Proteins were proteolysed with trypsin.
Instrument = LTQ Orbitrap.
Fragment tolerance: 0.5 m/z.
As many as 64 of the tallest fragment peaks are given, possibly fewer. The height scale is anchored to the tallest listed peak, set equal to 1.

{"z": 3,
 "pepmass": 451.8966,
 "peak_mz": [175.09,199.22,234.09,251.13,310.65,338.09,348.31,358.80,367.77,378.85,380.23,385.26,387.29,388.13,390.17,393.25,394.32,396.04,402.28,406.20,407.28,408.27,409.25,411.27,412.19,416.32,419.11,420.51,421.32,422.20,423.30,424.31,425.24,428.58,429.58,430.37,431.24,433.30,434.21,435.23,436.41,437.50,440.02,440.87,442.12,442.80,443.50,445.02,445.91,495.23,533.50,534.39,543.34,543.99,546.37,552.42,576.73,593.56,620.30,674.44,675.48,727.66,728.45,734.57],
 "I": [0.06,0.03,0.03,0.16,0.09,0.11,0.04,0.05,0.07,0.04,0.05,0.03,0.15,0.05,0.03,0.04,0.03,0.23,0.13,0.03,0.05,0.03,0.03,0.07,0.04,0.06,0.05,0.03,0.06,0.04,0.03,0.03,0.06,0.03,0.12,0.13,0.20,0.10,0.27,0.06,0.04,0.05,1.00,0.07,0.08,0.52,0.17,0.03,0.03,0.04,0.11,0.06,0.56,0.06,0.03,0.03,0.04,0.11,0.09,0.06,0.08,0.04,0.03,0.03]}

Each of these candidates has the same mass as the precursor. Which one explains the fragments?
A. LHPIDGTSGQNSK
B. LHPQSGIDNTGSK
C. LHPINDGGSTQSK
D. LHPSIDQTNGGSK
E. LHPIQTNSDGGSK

A
b and y ions matched to peaks: 14 for A, 12 for B, 8 for C, 7 for D and 7 for E.

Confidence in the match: 0.95
Peaks accounted for: {"234.09": "y2", "533.50": "y5", "620.30": "y6", "310.65": "y6++", "251.13": "b2", "440.02": "b9++", "543.34": "y11-H2O++", "402.28": "b8-H2O++", "433.30": "a4"}